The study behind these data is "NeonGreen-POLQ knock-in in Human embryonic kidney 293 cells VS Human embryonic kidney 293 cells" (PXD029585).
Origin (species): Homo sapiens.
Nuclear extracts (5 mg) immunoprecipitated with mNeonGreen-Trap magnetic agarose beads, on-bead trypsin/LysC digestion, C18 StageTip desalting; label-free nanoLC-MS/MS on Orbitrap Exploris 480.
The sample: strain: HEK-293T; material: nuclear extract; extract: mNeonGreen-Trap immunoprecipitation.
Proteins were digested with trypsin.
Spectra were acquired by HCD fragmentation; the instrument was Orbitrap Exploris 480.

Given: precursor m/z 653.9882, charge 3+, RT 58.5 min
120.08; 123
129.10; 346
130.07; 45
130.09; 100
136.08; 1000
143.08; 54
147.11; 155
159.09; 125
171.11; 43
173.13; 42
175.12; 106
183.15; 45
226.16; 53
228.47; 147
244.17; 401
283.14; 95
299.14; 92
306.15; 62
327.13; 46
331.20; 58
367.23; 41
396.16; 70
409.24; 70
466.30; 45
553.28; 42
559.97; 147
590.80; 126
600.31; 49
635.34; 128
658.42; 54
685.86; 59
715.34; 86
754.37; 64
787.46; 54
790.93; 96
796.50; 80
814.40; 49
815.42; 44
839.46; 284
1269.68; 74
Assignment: AAYFGVYDTAKGM[Oxidation]LPDPK [0.90]
Mods: oxidation on M13
Mass error: -1.0 ppm
Intensity explained: 49%
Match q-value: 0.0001
Observed mass: 1958.943 Da
Assignments:
immonium Y	136.08
y2	244.17
y1-H2O	129.10
y1	147.11
immonium F	120.08
y1-NH3	130.09
y14^2	754.37
b3	306.15
b2	143.08
y2-H2O	226.16